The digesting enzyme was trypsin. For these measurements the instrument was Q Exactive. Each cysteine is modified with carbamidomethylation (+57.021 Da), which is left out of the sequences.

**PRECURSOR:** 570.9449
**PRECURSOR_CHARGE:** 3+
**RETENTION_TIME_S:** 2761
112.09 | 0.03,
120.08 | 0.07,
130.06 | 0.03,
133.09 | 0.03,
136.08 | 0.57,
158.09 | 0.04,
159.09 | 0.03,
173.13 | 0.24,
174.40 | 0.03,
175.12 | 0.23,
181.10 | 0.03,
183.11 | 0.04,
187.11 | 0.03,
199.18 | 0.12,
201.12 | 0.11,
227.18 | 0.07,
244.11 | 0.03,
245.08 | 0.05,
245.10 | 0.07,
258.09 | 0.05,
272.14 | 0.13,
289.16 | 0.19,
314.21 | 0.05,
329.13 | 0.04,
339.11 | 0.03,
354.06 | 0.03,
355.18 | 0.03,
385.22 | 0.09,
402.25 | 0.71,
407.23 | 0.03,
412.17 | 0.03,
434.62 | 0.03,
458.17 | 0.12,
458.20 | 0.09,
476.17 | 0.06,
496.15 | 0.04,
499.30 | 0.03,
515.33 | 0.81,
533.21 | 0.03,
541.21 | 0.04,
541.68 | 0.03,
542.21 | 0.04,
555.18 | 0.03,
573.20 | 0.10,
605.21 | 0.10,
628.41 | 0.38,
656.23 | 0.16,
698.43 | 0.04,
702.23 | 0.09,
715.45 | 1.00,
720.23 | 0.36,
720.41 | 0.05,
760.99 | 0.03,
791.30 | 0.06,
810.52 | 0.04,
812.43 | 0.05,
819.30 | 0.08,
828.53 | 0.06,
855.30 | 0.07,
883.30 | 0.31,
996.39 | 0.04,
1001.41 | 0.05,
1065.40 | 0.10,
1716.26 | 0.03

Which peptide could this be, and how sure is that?
1. M[+15.9949]PCAEDYLSLILNR, very strong

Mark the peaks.
715.45 = y6+, 515.33 = y4+, 402.25 = y3+, 136.08 = imm Y, 628.41 = y5+, 720.23 = b6+, 883.30 = b7+, 173.13 = internal LS-CO, 175.12 = y1+, 289.16 = y2+, 656.23 = b6-CH4SO+, 272.14 = y2-NH3+, 458.17 = internal PCAE, 199.18 = internal LI-CO, 201.12 = internal LS, 1065.40 = b9-H2O+, 573.20 = internal PCAED, 605.21 = b5+, 702.23 = b6-H2O+, 385.22 = y3-NH3+, 819.30 = b7-CH4SO+, 245.10 = b2+, 227.18 = internal LI, 855.30 = a7+, 828.53 = y7+, 476.17 = b4+, 258.09 = internal PC, 245.08 = internal ED, 314.21 = internal LSL, 183.11 = internal LS-H2O, 698.43 = y6-NH3+, 158.09 = y1-NH3+, 329.13 = internal PCA, 996.39 = b8+, 810.52 = y7-H2O+, 541.21 = b5-CH4SO+, 412.17 = b4-CH4SO+, 181.10 = b2-CH4SO+, 112.09 = imm R-NH3

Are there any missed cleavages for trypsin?
Zero missed sites.

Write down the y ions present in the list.
y1, y2, y3, y4, y5, y6 and y7.

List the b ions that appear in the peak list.
b2, b4, b5, b6, b7 and b8.

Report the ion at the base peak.
It is y6+ at m/z 715.45: the last 6 residues (SLILNR), charge 1+.